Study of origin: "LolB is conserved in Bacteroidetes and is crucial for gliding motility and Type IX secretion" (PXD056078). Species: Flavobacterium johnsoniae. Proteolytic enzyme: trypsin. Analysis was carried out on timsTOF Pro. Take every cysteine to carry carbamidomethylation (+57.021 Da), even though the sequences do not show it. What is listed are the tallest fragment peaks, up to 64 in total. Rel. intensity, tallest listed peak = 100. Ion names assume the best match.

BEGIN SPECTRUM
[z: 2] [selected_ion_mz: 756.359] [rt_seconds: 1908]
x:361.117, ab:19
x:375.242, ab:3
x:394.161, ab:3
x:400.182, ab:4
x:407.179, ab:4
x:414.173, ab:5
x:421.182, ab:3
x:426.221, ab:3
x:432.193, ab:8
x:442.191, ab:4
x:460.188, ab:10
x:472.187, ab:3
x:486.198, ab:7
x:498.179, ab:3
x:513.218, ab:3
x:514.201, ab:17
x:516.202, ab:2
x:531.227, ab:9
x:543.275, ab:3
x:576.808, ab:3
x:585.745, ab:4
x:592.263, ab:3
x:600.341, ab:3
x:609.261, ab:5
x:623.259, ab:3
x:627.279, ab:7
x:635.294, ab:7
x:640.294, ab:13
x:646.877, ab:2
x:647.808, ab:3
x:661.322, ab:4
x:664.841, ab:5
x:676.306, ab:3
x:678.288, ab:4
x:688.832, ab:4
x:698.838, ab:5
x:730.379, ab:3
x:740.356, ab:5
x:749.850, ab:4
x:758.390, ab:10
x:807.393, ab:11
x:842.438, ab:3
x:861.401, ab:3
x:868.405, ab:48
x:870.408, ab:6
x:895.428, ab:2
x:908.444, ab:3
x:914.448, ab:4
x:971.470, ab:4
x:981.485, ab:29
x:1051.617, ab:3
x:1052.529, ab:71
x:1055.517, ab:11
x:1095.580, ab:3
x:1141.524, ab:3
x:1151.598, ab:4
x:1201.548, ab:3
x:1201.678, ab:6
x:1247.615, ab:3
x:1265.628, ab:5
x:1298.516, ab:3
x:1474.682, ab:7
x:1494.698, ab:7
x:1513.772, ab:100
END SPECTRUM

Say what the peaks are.
ion	m/z
y5	640.294
y7	868.405
y8	981.485
y9	1052.529
y10	1151.598
y11	1265.628
b3	361.117
b4	460.188
b5	531.227
y5-NH3	623.259
y11-H2O	1247.615
b5-H2O	513.218
b5-NH3	514.201
b6-NH3	627.279
b7-NH3	740.356
a4	432.193
DNVA internal	400.182

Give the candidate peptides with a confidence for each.
MDNVAIIDSENYK
Certainty: 99%

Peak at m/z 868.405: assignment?
m/z 868.405 = y7; the last 7 residues (IDSENYK), charge 1+.